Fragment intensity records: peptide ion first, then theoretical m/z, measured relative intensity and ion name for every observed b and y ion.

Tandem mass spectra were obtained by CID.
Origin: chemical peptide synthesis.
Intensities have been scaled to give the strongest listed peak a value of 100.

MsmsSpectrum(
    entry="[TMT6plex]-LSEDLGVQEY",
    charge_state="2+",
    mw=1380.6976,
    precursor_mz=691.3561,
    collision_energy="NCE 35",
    mz_array=np.array([311.124,343.254,430.286,439.182,538.251,559.329,595.272,674.356,708.356,787.440,823.383,844.461,943.530,1039.458,1071.588,1200.631]),
    intensity_array=np.array([7,4,1,43,5,4,12,10,4,22,2,16,100,2,40,4]),
    ann=["y2","b1","b2","y3","y4","b3","y5","b4","y6","b5","y7","b6","b7","y9","b8","b9"]
)

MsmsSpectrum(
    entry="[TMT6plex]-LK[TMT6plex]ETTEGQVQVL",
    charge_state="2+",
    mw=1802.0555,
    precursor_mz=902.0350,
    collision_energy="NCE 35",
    mz_array=np.array([580.850,609.361,673.390,700.512,722.924,786.953,829.555,836.488,930.602,1031.650,1160.693,1217.714,1345.773,1444.841]),
    intensity_array=np.array([3,2,27,2,21,100,2,77,1,2,5,1,5,6]),
    ann=["b6^2+","b7^2+","b8^2+","b2","b9^2+","b10^2+","b3","b11^2+","b4","b5","b6","b7","b8","b9"]
)

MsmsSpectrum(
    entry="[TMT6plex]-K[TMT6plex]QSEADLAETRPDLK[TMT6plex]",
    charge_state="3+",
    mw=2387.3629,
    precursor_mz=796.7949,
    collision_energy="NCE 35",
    mz_array=np.array([358.247,376.276,401.763,466.284,479.798,489.360,501.803,544.319,559.316,579.838,587.428,604.387,615.858,636.380,651.377,693.893,701.440,715.487,729.412,766.422,802.519,837.449,844.473,857.541,892.999,901.478,931.561,950.512,958.588,1002.598,1007.055,1087.631,1117.625,1158.668,1230.709,1271.752,1301.747,1430.789]),
    intensity_array=np.array([1,14,1,4,44,50,3,4,20,4,9,4,6,100,8,3,27,10,19,12,2,5,13,2,6,7,9,53,4,2,6,3,94,2,3,4,3,17]),
    ann=["b2^2+","y1","b3^2+","b4^2+","y6^2+","y2","b5^2+","y7^2+","b6^2+","y8^2+","b1","y3","b7^2+","y9^2+","b8^2+","y10^2+","y4","b2","y11^2+","b10^2+","b3","y13^2+","b11^2+","y5","b12^2+","y14^2+","b4","b13^2+","y6","b5","b14^2+","y7","b6","y8","b7","y9","b8","b9"]
)

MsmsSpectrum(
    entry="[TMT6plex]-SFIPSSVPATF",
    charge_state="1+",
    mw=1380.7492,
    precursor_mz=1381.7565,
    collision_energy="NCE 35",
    mz_array=np.array([435.224,464.271,577.355,674.407,761.440,805.409,848.472,918.493,947.540,1044.593,1115.630,1216.677]),
    intensity_array=np.array([4,15,49,2,8,14,38,2,100,2,11,24]),
    ann=["y4","b2","b3","b4","b5","y8","b6","y9","b7","b8","b9","b10"]
)

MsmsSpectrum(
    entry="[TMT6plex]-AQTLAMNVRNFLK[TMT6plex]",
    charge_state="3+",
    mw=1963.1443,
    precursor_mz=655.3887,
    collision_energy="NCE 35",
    mz_array=np.array([301.207,376.276,429.266,489.360,503.324,530.314,560.345,607.847,625.866,636.428,643.398,664.869,714.435,717.926,738.403,750.471,768.450,794.945,832.479,845.475,906.572,959.518,1058.587]),
    intensity_array=np.array([8,41,11,22,8,19,5,19,5,65,19,5,24,19,19,27,22,22,16,14,100,11,5]),
    ann=["b1","y1","b2","y2","y6^2+","b3","y7^2+","b9^2+","y8^2+","y3","b4","b10^2+","b5","y10^2+","b11^2+","y4","y11^2+","b12^2+","y12^2+","b6","y5","b7","b8"]
)

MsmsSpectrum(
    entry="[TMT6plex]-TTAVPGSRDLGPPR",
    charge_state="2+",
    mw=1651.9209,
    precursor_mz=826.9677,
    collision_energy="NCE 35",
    mz_array=np.array([331.218,369.224,426.246,432.266,503.303,539.330,557.806,575.820,602.371,654.357,661.862,691.385,739.912,810.458,999.578,1051.564,1114.605,1227.689,1284.711,1478.816]),
    intensity_array=np.array([1,2,2,3,9,100,1,2,17,5,2,1,5,1,3,8,89,2,2,2]),
    ann=["b1","y3","y4","b2","b3","y5","b9^2+","y11^2+","b4","y6","y13^2+","b12^2+","b13^2+","y7","b8","y10","b9","b10","b11","b13"]
)